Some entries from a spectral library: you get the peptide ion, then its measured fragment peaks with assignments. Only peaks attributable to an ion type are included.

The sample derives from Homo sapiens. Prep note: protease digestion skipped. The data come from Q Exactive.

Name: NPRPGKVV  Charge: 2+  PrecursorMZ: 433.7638
	184.108:1.68 = a2
	212.103:1.95 = b2
	217.154:16.94 = y2
	283.177:5.63 = internal PGK
	368.202:10.94 = b3
	376.744:7.92 = y7²⁺
	382.247:3.88 = internal PGKV
	424.760:4.92 = parent-H2O²⁺
	439.277:3.66 = internal RPGK
	499.324:4.13 = y5
	522.278:4.59 = b5
	536.331:12.39 = internal PRPGK
	633.346:20.23 = b6-NH3
	635.402:8.27 = internal PRPGKV
	650.372:100.00 = b6
	655.425:2.83 = y6
	721.449:50.99 = a7
	731.425:45.73 = b7-H2O
	732.416:14.46 = b7-NH3
	749.441:98.89 = b7
	752.476:5.62 = y7
Certainty: firm